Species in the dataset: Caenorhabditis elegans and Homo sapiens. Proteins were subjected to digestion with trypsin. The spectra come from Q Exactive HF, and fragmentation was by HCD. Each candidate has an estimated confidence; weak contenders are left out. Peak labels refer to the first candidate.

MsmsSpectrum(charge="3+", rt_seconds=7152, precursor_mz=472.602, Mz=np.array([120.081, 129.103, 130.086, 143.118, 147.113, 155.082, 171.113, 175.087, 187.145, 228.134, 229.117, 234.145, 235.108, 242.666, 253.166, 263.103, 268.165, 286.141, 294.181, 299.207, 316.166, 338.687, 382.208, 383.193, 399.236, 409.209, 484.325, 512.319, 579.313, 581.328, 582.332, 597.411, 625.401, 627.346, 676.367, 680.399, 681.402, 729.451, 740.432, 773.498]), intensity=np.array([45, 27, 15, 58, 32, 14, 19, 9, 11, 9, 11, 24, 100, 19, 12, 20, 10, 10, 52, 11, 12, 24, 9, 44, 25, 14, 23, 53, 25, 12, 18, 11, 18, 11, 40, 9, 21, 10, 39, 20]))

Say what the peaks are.
y1 +K: 147.11
y2 +F: 294.18
y3 +D: 409.21
y5 +GL: 579.31
y6 +P: 676.37
y6²⁺: 338.69
b3 +IRE: 399.24
b4 +L: 512.32
b5 +L: 625.40
b6 +D: 740.43
y1-H2O: 129.10
y1-NH3: 130.09
b2-NH3: 253.17
b3-NH3: 382.21
a4: 484.33
a5: 597.41
internal-GL-CO: 143.12
internal-PG: 155.08
internal-GL: 171.11
internal-LD: 229.12
internal-DF-CO: 235.11
internal-DF: 263.10
internal-PGL: 268.17
internal-GLD: 286.14
internal-LDPG: 383.19
immonium F: 120.08

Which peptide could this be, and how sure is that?
IRELLDPGLDFK (confident, 99%)

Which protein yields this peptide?
Phosphotransferase (hxk-2, Q9XU15, Caenorhabditis elegans), residues 456 to 467.

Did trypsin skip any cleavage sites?
After R2; 1 in total.

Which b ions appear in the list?
b3, b4, b5 and b6.

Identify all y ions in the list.
y1, y2, y3, y5 and y6.